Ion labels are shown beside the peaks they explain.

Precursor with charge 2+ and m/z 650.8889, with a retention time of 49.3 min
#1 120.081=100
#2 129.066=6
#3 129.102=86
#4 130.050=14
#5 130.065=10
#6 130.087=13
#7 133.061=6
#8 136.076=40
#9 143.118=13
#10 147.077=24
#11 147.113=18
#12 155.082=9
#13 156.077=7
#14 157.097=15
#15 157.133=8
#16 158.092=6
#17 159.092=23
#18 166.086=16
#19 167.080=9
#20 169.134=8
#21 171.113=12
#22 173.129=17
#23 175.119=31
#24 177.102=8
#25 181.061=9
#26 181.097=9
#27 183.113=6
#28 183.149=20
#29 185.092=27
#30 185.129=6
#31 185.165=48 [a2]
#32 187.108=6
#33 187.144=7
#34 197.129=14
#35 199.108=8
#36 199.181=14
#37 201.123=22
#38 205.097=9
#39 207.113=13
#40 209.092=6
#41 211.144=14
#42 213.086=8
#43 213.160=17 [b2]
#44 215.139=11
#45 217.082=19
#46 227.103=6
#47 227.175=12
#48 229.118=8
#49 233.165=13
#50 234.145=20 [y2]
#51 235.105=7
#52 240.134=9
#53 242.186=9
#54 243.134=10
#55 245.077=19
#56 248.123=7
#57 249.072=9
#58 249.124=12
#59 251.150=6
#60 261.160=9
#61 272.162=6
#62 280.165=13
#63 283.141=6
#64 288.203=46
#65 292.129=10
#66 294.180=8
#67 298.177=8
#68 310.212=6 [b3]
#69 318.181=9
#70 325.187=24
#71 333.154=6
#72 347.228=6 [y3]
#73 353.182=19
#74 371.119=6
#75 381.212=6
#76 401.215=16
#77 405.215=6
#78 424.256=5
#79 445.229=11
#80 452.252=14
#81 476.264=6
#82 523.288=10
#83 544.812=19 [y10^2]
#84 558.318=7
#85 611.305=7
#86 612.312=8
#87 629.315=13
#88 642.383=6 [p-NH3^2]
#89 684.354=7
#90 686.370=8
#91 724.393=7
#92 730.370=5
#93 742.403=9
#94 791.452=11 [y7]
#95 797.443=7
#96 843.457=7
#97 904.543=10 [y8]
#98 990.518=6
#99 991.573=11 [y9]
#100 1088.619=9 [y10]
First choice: VLPSITTEILKS
Assignment confidence: 75%

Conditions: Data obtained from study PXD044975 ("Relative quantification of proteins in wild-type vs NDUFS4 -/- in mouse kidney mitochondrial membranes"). Sampled organism(s): Mus musculus. Sample details: material: kidney mitochondrial membranes; genotype: Ndufs4 knockout (-/-); health: Leigh syndrome model; time: age 4-5 weeks. Digestion protease: trypsin. Precursors were fragmented using HCD; instrument: Q Exactive HF.